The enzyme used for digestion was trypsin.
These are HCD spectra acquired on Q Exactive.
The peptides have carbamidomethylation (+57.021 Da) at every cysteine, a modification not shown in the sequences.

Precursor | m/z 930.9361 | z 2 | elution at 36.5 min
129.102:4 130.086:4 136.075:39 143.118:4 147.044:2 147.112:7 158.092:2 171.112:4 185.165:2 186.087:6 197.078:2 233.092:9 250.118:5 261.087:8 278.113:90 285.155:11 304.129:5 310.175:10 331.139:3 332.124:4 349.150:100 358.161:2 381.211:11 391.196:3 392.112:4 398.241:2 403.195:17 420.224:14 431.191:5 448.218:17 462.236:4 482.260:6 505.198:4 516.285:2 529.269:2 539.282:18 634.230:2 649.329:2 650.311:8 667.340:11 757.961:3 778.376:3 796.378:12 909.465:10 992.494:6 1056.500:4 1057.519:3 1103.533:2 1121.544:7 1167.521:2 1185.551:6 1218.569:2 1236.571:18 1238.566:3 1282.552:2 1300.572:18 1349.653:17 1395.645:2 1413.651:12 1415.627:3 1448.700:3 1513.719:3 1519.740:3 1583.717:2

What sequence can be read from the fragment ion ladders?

Precursor: m/z 930.9361; charge: 2+; neutral mass: 1859.858 Da.

y ladder (C-terminus first), start = water + proton (19.018):
y1 147.112: +128.094 = K
y2 310.175: +163.063 = Y
y3 381.211: +71.036 = A
y4 482.260: +101.049 = T
y5 539.282: +57.022 = G
y6 667.340: +128.058 = Q
y7 796.378: +129.038 = E
y8 909.465: +113.087 = L/I
y9 1056.500: +147.035 = M(+15.99)
y10 1185.551: +129.051 = E
y11 1300.572: +115.021 = D
y12 1413.651: +113.079 = L/I
The last y ion falls 447.21 short of MH+, which corresponds to residues not identified by this step

b series, N-terminal residue first, counted from a proton (1.007):
b2 278.113: +277.106 = a mass that would fit N + Y
b3 349.150: +71.037 = A
b4 448.218: +99.068 = V

Result: [277.106]AVLDEM[Oxidation]LEQGTAYK, incomplete where a mass is shown. Leu and Ile weigh the same, so both are written L.

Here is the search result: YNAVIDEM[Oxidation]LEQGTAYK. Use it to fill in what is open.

The gap of 277.106 is YN, calculated 277.106.
Calculated mass 1859.861 Da; observed 1859.858 Da.

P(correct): 0.99
Fragment assignments:
| m/z | ion |
|---|---|
| 129.102 | y1-H2O |
| 130.086 | y1-NH3 |
| 136.075 | immonium Y |
| 143.118 | AV-CO internal |
| 147.112 | y1 |
| 158.092 | NA-CO internal |
| 171.112 | AV internal |
| 186.087 | NA internal |
| 250.118 | a2 |
| 261.087 | b2-NH3 |
| 278.113 | b2 |
| 285.155 | NAV internal |
| 310.175 | y2 |
| 331.139 | b3-H2O |
| 332.124 | b3-NH3 |
| 349.150 | b3 |
| 358.161 | IDE internal |
| 381.211 | y3 |
| 392.112 | DEM[Oxidation] internal |
| 398.241 | NAVI internal |
| 420.224 | a4 |
| 431.191 | b4-NH3 |
| 448.218 | b4 |
| 482.260 | y4 |
| 505.198 | IDEM[Oxidation] internal |
| 539.282 | y5 |
| 649.329 | y6-H2O |
| 650.311 | y6-NH3 |
| 667.340 | y6 |
| 778.376 | y7-H2O |
| 796.378 | y7 |
| 909.465 | y8 |
| 1056.500 | y9 |
| 1121.544 | y10-CH4SO |
| 1167.521 | y10-H2O |
| 1185.551 | y10 |
| 1236.571 | y11-CH4SO |
| 1282.552 | y11-H2O |
| 1300.572 | y11 |
| 1349.653 | y12-CH4SO |
| 1395.645 | y12-H2O |
| 1413.651 | y12 |